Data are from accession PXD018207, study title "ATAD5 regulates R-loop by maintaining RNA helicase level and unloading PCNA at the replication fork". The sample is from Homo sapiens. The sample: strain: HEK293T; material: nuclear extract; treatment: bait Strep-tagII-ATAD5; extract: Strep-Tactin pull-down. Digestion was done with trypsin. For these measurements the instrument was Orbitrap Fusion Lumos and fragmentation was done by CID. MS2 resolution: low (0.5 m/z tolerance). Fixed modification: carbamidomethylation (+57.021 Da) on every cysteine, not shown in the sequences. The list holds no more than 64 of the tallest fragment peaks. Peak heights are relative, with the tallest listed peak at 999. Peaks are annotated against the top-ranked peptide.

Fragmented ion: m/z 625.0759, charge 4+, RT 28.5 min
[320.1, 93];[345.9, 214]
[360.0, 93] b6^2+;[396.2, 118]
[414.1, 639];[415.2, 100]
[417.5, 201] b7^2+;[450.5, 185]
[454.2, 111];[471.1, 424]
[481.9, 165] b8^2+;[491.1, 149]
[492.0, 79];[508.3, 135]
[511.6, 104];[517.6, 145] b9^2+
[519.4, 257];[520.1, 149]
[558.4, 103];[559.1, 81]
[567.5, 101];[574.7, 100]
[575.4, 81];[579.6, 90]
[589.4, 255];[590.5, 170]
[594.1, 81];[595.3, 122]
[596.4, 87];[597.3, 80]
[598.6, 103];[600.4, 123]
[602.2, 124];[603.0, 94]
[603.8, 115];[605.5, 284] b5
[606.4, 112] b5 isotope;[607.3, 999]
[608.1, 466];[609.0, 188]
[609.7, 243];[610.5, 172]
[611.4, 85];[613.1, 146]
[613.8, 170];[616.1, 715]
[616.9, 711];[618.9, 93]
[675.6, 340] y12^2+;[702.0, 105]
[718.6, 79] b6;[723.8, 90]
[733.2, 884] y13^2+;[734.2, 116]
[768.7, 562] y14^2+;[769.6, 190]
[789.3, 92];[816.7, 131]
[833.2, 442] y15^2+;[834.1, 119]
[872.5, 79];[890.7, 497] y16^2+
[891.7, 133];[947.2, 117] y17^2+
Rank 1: HKIIILDEADSM(ox)TDGAQQALRR
How sure: 0.90
Formula: C104H177N33O36S
Theoretical neutral mass: 2496.2755 Da
Precursor mass error: -0.4 ppm
Share of listed intensity explained: 29%
Bond coverage: 6 of 21
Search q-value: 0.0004
From protein: Replication factor C subunit 2 (RFC2, P35250)
Location: 135-156
Species: Homo sapiens
Stretches of unproven order: H1-I5, S11-R22